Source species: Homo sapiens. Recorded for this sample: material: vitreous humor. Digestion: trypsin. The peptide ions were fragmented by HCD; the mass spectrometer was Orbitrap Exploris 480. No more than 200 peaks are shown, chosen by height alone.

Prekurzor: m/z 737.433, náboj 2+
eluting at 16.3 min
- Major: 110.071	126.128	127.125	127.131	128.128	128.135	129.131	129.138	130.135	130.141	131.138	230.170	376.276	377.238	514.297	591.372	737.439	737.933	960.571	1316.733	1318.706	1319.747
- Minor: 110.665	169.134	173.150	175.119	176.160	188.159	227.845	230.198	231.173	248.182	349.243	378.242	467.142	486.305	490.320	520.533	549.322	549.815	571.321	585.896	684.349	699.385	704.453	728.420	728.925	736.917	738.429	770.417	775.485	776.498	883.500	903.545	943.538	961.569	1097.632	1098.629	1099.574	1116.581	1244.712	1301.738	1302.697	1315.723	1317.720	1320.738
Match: [TMT6plex]-FHGQALTNK[TMT6plex]
How sure: confident, 99%
Modifications: a TMT 6/10/11-plex tag on the N-terminus and a TMT 6/10/11-plex tag on K9
Formula: C61[13C]8H110N16[15N]2O17
Theoretical neutral mass: 1472.8505 Da
Cleavages seen: 8 of 8
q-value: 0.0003
Source protein: Ceruloplasmin (CP, P00450)
Termini: one end was not made by the enzyme
Stretches of unproven order: none
Fragment matches: 110.071 imm(H); 126.128 reporter; 127.125 reporter; 127.131 reporter; 128.128 reporter; 128.135 reporter; 129.131 reporter; 129.138 reporter; 130.135 reporter; 130.141 reporter; 131.138 reporter; 230.170 whole tag; 231.173 whole tag iso1; 349.243 a1; 376.276 y1; 377.238 b1; 378.242 b1 iso1; 486.305 a2; 490.320 y2; 514.297 b2; 549.322 y8²⁺; 571.321 b3; 591.372 y3; 699.385 b4; 704.453 y4; 728.420 precursor-H2O²⁺; 728.925 precursor-H2O²⁺ iso1; 737.439 precursor²⁺; 770.417 b5; 775.485 y5; 883.500 b6; 903.545 y6; 943.538 y7-NH3; 960.571 y7; 961.569 y7 iso1; 1097.632 y8; 1098.629 y8 iso1